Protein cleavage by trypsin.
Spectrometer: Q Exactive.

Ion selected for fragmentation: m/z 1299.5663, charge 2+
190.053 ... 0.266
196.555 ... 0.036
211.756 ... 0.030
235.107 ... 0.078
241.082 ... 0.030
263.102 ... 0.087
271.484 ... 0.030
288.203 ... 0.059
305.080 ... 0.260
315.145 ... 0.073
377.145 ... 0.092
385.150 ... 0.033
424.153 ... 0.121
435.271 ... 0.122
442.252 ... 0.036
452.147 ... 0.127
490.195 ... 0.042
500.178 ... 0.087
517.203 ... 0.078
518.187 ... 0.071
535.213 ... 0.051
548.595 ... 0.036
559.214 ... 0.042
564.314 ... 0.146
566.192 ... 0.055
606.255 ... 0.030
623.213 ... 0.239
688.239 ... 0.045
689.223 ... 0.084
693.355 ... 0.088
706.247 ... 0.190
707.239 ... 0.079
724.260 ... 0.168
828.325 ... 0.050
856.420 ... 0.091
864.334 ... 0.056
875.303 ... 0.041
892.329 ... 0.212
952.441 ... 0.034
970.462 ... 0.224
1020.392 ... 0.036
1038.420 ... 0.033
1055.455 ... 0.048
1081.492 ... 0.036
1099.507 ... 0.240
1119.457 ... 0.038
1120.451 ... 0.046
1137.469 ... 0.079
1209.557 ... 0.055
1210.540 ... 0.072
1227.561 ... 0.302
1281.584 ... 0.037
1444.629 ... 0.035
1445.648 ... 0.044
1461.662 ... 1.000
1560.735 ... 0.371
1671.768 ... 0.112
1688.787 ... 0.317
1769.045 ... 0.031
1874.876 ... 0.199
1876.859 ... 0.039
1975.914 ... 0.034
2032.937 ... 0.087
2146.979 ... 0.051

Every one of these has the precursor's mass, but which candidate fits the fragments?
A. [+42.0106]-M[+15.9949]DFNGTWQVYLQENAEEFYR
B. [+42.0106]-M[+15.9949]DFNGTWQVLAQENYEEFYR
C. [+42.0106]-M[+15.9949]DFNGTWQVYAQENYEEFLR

(C)

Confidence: 0.99
Fragment matches: y2 (288.203), y3 (435.271), y4 (564.314), y5 (693.355), y6 (856.420), y7 (970.462), y8 (1099.507), y9 (1227.561), y11 (1461.662), y12 (1560.735), y13 (1688.787), y14 (1874.876), y15 (1975.914), y16 (2032.937), y17 (2146.979), b1 (190.053), b2 (305.080), b3 (452.147), b4 (566.192), b5 (623.213), b6 (724.260), b9 (1137.469), y8-H2O (1081.492), y9-H2O (1209.557), y9-NH3 (1210.540), y10-NH3 (1281.584), y11-NH3 (1444.629), y13-NH3 (1671.768), b2-CH4SO (241.082), b5-CH4SO (559.214), b6-H2O (706.247), b6-NH3 (707.239), b7-H2O (892.329), b8-H2O (1020.392), b9-H2O (1119.457), a3 (424.153), YA internal (235.107), DF internal (263.102), WQ internal (315.145), DFN internal (377.145), QENY internal (535.213), b9-H2O isotope (1120.451)